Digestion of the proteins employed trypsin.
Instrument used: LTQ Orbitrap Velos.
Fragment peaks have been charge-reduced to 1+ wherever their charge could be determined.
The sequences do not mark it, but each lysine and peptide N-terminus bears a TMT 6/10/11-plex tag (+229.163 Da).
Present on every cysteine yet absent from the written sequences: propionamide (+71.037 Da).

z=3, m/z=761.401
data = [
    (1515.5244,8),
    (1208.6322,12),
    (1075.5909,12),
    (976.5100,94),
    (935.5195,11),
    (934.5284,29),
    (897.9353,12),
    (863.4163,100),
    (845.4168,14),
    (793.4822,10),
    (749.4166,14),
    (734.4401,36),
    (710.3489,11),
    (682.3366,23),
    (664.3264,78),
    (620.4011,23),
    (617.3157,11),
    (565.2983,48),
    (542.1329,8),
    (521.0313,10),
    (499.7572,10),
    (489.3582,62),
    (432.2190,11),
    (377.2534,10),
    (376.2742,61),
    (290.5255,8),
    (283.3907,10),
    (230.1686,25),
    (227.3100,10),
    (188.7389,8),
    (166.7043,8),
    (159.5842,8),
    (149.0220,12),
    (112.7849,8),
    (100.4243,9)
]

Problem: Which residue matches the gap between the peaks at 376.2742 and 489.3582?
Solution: The two peaks differ by 113.0840; this matches leucine or isoleucine (L/I), residue mass 113.0841.

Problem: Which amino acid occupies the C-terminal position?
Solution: Lysine, symbol K.

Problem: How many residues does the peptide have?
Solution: 17 residues.

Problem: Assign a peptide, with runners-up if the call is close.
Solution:
  MGFPSNIVDSAAENMIK 0.99

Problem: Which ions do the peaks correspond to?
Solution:
376.2742 y1
489.3582 y2
620.4011 y3
734.4401 y4
934.5284 y6
565.2983 b3
976.5100 b7
845.4168 b6-H2O
230.1686 cleaved tag

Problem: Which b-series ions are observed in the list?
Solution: b3 and b7.

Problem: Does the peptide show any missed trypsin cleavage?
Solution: No site was missed.